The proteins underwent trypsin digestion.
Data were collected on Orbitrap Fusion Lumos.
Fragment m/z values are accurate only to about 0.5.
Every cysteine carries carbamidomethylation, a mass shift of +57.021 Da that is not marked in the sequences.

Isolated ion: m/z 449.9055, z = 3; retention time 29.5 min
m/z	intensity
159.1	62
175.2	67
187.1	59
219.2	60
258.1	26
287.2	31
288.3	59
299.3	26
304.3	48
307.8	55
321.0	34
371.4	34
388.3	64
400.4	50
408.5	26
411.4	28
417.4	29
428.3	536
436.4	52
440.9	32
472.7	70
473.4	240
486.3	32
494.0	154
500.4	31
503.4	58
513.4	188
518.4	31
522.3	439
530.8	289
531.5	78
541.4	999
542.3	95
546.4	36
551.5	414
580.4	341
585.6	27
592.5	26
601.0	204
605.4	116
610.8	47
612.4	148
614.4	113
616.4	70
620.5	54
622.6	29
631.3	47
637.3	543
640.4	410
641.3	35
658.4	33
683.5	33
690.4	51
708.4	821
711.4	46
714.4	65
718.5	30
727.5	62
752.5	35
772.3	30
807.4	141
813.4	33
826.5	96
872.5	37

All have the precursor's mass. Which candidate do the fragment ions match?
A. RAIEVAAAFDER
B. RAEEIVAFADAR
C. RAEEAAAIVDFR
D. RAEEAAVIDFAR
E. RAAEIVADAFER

E = RAAEIVADAFER. Matched fragment ions of the b and y series: 8 for A, 4 for B, 4 for C, 4 for D and 13 for E.

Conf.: near certain
Fragment annotation: 175.2 = y1; 287.2 = y2-NH3; 299.3 = b3; 304.3 = y2; 428.3 = b4; 513.4 = a5; 522.3 = y4; 541.4 = b5; 542.3 = b5 13C; 612.4 = a6; 637.3 = y5; 640.4 = b6; 641.3 = b6 13C; 708.4 = y6; 711.4 = b7; 807.4 = y7; 826.5 = b8